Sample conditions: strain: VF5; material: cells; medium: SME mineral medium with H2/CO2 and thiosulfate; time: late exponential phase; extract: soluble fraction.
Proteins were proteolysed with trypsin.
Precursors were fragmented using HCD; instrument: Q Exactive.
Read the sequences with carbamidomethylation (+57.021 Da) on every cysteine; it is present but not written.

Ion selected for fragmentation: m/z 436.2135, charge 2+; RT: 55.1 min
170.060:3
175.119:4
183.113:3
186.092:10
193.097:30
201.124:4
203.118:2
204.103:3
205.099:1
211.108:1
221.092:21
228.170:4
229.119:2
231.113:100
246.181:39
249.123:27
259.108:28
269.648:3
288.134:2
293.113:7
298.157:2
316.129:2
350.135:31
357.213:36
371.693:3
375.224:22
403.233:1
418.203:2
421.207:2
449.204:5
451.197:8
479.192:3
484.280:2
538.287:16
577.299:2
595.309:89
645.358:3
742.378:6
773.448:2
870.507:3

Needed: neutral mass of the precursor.
The expression (m/z − 1.00728) × 2 evaluates to 870.412 Da.

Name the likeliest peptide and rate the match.
1. EFGYEVK | 99%

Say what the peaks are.
y2 246.181, y3 375.224, y4 538.287, y4^2+ 269.648, y5 595.309, y5^2+ 298.157, y6 742.378, y6^2+ 371.693, y2-H2O 228.170, y3-H2O 357.213, y5-H2O 577.299, b2-H2O 259.108, b3-H2O 316.129, b4-H2O 479.192, a2 249.123, internal GY-CO 193.097, internal EV-CO 201.124, internal FG 205.099, internal EV-H2O 211.108, internal GY 221.092, internal EV 229.119, internal YE 293.113, internal GYE 350.135, internal GYEV 449.204

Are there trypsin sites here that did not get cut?
There are none.

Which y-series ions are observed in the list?
y2, y3, y4, y5 and y6.

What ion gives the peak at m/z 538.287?
At m/z 538.287 the ion is y4, which denotes the last 4 residues (YEVK), charge 1+.

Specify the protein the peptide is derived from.
Oxaloacetate decarboxylase alpha chain (oadA, O67544), residues 252 to 258.